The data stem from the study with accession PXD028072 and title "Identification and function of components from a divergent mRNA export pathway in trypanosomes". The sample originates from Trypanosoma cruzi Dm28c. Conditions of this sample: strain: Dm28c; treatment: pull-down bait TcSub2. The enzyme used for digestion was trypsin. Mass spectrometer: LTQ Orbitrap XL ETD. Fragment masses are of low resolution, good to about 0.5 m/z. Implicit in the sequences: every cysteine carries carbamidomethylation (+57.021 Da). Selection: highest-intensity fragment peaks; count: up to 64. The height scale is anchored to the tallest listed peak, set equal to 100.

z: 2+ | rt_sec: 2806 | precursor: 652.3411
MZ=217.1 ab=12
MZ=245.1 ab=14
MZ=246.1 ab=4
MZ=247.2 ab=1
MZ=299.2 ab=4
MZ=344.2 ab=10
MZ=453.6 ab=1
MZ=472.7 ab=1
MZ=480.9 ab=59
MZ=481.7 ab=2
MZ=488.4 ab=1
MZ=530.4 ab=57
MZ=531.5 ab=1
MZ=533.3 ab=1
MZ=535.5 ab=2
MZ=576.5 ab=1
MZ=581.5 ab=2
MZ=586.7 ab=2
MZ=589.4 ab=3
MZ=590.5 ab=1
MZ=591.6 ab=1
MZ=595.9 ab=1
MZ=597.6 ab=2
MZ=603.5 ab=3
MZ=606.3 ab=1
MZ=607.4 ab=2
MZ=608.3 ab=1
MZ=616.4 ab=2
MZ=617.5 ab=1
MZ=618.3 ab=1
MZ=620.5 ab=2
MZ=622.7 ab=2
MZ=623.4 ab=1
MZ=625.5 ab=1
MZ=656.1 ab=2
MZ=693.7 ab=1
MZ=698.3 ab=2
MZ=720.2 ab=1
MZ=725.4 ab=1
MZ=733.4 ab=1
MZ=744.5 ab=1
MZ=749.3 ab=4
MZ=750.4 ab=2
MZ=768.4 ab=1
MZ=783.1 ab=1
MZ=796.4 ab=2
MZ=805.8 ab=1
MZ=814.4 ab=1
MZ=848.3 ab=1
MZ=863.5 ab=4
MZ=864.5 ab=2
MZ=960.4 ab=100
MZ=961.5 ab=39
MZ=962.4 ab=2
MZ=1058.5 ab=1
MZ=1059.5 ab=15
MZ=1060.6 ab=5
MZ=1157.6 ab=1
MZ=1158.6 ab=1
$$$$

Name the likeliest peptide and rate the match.
LMVPNCTEIVK, probability 0.99

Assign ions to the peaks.
ion	m/z
y8	960.4
y8++	480.9
y9++	530.4
y8 13C	961.5
y9	1059.5
b2	245.1
a2	217.1
b3	344.2
y9 13C	1060.6
y6	749.3
y7	863.5
y5	589.4
y7 13C	864.5
y6 13C	750.4
y5 13C	590.5

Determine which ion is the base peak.
m/z 960.4 is labelled y8, which refers to the last 8 residues (PNCTEIVK), charge 1+.